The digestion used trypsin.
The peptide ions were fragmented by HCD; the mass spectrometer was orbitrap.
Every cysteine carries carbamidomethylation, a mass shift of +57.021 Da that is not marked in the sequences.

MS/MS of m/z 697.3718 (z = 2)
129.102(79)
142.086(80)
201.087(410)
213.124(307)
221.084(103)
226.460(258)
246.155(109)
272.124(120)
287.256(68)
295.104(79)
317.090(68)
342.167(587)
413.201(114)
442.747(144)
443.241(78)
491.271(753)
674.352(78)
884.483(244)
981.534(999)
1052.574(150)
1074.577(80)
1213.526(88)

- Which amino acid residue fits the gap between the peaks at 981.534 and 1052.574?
  Gap of 71.040 observed, consistent with residue mass 71.037 for alanine (A).

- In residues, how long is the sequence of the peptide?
  Residue count: 13.

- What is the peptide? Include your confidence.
  #1 [+42.0106]-VAEAPPIGELEAR | confident

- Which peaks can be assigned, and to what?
  y(2)+ 246.16 | y(6)+ 674.35 | y(8)+ 884.48 | y(8)++ 442.75 | y(9)+ 981.53 | y(9)++ 491.27 | y(10)+ 1052.57 | b(1)+ 142.09 | b(2)+ 213.12 | b(3)+ 342.17 | b(4)+ 413.20 | int AE 201.09 | int AEA 272.12

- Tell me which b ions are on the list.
  b1, b2, b3 and b4.